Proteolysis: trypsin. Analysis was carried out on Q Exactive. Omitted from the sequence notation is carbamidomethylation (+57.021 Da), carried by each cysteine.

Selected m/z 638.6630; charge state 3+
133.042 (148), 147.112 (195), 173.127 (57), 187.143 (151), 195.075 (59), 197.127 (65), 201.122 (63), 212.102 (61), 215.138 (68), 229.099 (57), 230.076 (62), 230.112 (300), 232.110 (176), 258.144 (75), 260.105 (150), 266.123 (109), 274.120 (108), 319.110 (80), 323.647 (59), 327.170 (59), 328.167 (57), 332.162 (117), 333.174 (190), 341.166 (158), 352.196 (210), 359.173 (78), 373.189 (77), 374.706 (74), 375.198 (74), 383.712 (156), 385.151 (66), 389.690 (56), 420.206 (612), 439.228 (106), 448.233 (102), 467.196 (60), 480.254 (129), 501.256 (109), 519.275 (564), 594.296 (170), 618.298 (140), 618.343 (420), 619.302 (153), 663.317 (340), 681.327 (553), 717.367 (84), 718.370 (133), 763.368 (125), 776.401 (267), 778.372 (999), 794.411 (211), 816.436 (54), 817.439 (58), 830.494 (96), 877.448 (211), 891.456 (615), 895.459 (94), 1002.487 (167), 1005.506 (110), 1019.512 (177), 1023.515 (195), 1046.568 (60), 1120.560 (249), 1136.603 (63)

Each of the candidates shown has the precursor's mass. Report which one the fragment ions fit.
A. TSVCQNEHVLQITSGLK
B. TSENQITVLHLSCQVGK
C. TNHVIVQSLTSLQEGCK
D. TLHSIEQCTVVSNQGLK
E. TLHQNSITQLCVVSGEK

Pick E, TLHQNSITQLCVVSGEK.

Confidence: firm, 99%
Assignments:
* 133.042 = C(cam) immonium
* 147.112 = y1
* 173.127 = internal SI-CO
* 187.143 = a2
* 197.127 = b2-H2O
* 201.122 = internal SI
* 212.102 = internal TQ-H2O
* 215.138 = b2
* 230.112 = internal TQ
* 232.110 = internal CV-CO
* 258.144 = y2-H2O
* 260.105 = internal CV
* 266.123 = internal HQ
* 274.120 = internal LC
* 332.162 = b6-H2O++
* 333.174 = y3
* 341.166 = b6++
* 352.196 = b3
* 359.173 = internal CVV
* 373.189 = internal LCV
* 389.690 = y7++
* 420.206 = y4
* 439.228 = b8-H2O++
* 448.233 = b8++
* 467.196 = internal HQNS
* 480.254 = b4
* 501.256 = y9-H2O++
* 519.275 = y5
* 594.296 = b5
* 618.343 = y6
* 663.317 = b6-H2O
* 681.327 = b6
* 776.401 = b7-H2O
* 778.372 = y7
* 794.411 = b7
* 877.448 = b8-H2O
* 891.456 = y8
* 895.459 = b8
* 1002.487 = y9-NH3
* 1005.506 = b9-H2O
* 1019.512 = y9
* 1023.515 = b9
* 1120.560 = y10
* 1136.603 = b10